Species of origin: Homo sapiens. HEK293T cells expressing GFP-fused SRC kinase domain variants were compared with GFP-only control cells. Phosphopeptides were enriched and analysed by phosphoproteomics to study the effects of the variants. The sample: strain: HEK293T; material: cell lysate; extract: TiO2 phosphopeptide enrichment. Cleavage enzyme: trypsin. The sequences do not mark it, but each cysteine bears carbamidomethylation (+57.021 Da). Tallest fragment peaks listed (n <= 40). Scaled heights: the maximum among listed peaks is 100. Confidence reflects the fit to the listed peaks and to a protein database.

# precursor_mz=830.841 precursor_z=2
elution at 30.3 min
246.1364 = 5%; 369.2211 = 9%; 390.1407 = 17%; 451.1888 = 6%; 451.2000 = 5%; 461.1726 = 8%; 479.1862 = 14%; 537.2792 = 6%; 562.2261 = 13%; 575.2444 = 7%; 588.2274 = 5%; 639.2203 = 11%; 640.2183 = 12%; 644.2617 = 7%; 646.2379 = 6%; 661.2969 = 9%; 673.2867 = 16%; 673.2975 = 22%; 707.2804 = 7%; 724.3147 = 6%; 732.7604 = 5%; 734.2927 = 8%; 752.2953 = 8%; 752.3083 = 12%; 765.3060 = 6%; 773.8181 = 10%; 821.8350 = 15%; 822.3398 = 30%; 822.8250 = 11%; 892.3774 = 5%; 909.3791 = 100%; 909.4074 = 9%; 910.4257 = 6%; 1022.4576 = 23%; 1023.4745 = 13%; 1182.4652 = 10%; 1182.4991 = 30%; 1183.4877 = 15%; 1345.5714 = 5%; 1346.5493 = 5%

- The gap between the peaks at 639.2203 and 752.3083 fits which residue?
  Gap: 113.0880 | Match: leucine or isoleucine (L/I) | Residue mass: 113.0841

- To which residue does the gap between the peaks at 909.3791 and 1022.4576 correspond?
  The step is 113.0785; leucine or isoleucine (L/I) has residue mass 113.0841 and matches it.

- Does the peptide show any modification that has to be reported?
  Yes. Modification entry: phosphorylation on Y12.

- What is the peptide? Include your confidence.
  - NSNYCLPSYTAY(ph)K | confident, 98%

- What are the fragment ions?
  [(390.14, "y2"), (461.17, "y3"), (562.23, "y4"), (909.38, "y7"), (1022.46, "y8"), (1182.50, "y9"), (1345.57, "y10"), (673.29, "y10++"), (773.82, "y12++"), (479.19, "b4"), (639.22, "b5"), (752.31, "b6"), (707.28, "y5-H2O"), (765.31, "y12-NH3++"), (734.29, "b6-H2O"), (1183.49, "b10-NH3"), (821.84, "p-H2O++"), (822.34, "p-NH3++")]

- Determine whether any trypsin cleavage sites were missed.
  No, none.

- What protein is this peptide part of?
  Ubiquitin carboxyl-terminal hydrolase 15 (USP15, Q9Y4E8), residues 260 to 272.